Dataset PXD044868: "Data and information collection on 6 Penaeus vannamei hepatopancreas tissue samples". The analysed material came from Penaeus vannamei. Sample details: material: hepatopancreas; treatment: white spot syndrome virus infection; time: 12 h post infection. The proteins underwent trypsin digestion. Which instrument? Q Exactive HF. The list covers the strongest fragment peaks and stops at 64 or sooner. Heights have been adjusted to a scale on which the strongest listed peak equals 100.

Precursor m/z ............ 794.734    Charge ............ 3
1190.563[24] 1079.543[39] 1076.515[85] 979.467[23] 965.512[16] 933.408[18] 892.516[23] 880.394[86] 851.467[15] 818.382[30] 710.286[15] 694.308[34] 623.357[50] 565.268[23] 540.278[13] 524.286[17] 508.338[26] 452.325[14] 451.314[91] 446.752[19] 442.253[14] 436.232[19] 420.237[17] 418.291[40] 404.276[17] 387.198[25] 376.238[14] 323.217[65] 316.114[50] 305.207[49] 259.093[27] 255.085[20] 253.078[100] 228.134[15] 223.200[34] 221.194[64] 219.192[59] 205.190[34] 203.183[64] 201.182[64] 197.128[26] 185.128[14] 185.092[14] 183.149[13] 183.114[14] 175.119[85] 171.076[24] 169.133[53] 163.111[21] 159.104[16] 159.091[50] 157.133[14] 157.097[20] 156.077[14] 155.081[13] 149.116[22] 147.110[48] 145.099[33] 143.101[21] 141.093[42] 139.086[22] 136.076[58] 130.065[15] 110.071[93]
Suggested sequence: IATTHVIDNNLNPVWEENFR (0.99)
PTMs: none | Calculated monoisotopic mass: 2381.1764 Da | Matched intensity: 32% | Cleavages seen: 14 of 19 | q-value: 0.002 | Neutral mass: 2381.180 Da
Annotation: imm(H) = 110.071; y6 = 880.394; y1 = 175.119; y8 = 1076.515; imm(W) = 159.091; b6 = 623.357; b10 = 1079.543; y5 = 694.308; y9 = 1190.563; y7 = 979.467; y4 = 565.268; y3 = 436.232; b5 = 524.286; b9 = 965.512; b8 = 851.467; b2 = 185.128; a2 = 157.133; b10 2+ = 540.278